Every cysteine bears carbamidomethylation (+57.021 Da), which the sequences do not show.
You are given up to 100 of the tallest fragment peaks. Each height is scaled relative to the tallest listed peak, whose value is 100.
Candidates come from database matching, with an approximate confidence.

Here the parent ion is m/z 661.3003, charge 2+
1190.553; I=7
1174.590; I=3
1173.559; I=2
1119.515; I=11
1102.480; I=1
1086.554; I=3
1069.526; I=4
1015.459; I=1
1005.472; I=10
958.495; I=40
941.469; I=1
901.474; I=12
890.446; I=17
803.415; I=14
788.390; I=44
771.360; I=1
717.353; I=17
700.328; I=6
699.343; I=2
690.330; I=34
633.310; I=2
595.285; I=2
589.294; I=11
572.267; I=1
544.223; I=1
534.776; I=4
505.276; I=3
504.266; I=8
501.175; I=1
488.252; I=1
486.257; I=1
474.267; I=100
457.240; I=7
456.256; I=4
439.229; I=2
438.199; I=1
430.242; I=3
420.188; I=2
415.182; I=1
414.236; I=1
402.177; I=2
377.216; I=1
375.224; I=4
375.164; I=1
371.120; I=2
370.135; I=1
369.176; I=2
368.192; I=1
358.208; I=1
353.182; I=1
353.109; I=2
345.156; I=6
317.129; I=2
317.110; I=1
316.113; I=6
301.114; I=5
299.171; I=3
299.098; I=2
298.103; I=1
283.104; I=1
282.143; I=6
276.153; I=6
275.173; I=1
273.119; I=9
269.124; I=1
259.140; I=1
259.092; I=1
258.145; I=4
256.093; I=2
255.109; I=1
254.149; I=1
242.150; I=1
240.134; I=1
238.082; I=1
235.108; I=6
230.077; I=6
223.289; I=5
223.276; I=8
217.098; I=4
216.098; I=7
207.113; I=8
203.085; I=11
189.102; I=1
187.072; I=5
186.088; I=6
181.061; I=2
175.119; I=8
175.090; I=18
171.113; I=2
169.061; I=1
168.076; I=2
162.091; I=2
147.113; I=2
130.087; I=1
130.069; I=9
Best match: MANDSIGEEVEK - confident
Molecular formula: C53H88N14O23S | Intensity explained: 29% | From protein: Phosphoglycerate kinase (KK1_046180, A0A151QRU3) | Position in protein: 94-105 | Observed mass: 1320.586 Da | Residues whose order the peaks leave open: none
Peak identities:
* 130.087 = y1-NH3
* 147.113 = y1
* 175.090 = a2
* 203.085 = b2
* 258.145 = y2-H2O
* 276.153 = y2
* 298.103 = int(GEE-H2O)
* 299.098 = int(NDS-H2O)
* 301.114 = int(AND)
* 316.113 = int(GEE)
* 317.110 = int(NDS)
* 317.129 = b3
* 375.224 = y3
* 415.182 = int(GEEV)
* 486.257 = y4-H2O
* 501.175 = b5-H2O
* 504.266 = y4
* 633.310 = y5
* 690.330 = y6
* 803.415 = y7
* 890.446 = y8
* 1005.472 = y9
* 1102.480 = y10-NH3
* 1119.515 = y10
* 1190.553 = y11
Probable second peptide in the scan: FSQGLAQDPTTR [z=2] - y1 175.119, b2 235.108, y3 377.216, b4 420.188, y4 474.267, y5 589.294, y6 717.353, y7 788.390, y8 901.474, y9 958.495, y10 1086.554

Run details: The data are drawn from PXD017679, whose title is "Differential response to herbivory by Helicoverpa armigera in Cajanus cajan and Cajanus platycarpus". The sample was taken from Cajanus cajan. Sample details: material: leaf. Peptides were produced with trypsin as the protease. The peptides were measured on Q Exactive HF.